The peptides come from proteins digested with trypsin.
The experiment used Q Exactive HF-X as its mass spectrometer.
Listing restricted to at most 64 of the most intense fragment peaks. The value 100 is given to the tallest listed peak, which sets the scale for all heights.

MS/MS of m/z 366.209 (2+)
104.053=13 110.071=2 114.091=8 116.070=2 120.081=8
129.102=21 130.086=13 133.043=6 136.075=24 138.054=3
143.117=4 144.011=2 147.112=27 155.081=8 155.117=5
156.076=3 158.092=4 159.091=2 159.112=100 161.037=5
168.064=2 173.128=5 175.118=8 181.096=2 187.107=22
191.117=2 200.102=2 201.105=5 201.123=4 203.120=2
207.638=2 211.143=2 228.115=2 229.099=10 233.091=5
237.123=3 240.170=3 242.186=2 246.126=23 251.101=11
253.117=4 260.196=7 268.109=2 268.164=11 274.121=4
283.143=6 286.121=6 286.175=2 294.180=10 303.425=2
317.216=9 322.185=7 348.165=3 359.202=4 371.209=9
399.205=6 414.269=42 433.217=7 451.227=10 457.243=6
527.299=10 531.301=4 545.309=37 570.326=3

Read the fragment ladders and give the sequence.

Since the precursor at m/z 366.209 has charge 2+, its neutral mass is 730.403 Da.

y series | from C-terminus | start H2O + H+ (19.018):
y1 147.112: +128.094 = K
y2 260.196: +113.084 = L/I
y3 317.216: +57.020 = G
y4 414.269: +97.053 = P
y5 545.309: +131.040 = M
From: last y ion; to: whole peptide (MH+); difference: 186.10 = possibly S + V

So far the sequence reads [186.10]MPGLK, with masses in place of the unread parts. Mass does not tell L from I, so L stands for either.

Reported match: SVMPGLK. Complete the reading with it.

SV accounts for the 186.10 gap (calc. 186.100).
The whole peptide comes to 730.405 Da, against 730.403 measured.

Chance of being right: 98%
Peak annotations: y1 +K = 147.11, y2 +L = 260.20, y3 +G = 317.22, y4 +P = 414.27, y4^2 = 207.64, y5 +M = 545.31, b2 +SV = 187.11, y1-H2O = 129.10, y1-NH3 = 130.09, y2-H2O = 242.19, a2 = 159.11, PG internal = 155.08, MP-CO internal = 201.11, MP internal = 229.10, PGL internal = 268.16, MPG internal = 286.12, MPGL internal = 399.21, imm M = 104.05